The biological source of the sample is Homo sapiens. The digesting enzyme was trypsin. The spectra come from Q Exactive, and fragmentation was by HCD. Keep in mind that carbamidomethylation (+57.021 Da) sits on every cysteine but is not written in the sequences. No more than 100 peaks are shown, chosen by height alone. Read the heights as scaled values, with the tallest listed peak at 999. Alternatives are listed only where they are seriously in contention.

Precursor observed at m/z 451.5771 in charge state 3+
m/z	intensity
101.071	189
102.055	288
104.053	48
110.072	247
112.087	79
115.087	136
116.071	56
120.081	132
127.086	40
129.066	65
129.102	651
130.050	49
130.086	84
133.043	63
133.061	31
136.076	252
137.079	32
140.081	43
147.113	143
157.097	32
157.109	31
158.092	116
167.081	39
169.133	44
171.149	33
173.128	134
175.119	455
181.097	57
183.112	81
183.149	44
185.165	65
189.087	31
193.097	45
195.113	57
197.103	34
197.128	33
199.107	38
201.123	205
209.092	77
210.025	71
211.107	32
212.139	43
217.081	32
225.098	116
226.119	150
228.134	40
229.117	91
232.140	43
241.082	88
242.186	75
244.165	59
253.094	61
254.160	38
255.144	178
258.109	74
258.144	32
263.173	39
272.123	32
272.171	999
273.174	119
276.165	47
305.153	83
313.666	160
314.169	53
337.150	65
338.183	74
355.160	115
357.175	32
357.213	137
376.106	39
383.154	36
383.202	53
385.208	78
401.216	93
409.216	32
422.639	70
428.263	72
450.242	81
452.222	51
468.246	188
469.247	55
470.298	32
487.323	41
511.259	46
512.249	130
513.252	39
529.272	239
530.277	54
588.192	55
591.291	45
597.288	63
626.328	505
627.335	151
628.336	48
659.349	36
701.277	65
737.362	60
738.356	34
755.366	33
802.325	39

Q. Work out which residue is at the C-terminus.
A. R = arginine.

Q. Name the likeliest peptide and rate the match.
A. LKDLQEPQEPR (98%)

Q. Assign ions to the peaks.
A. 175.12 y1, 272.17 y2, 401.22 y3, 529.27 y4, 626.33 y5, 313.67 y5++, 755.37 y6, 242.19 b2, 357.21 b3, 470.30 b4, 157.11 y1-H2O, 158.09 y1-NH3, 254.16 y2-H2O, 255.14 y2-NH3, 383.20 y3-H2O, 511.26 y4-H2O, 512.25 y4-NH3, 305.15 y5-NH3++, 737.36 y6-H2O, 468.25 b8-NH3++, 337.15 internal QEP-H2O, 355.16 internal QEP, 357.18 internal DLQ, 101.07 imm. Q, 102.06 imm. E, 112.09 imm. R-NH3, 273.17 y2 M+1, 314.17 y5++ M+1, 513.25 y4-NH3 M+1, 530.28 y4 M+1, 627.34 y5 M+1, 628.34 y5 M+2

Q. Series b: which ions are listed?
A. b2, b3 and b4.

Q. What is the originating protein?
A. Guanylin (GUCA2A, Q02747), residues 39 to 49.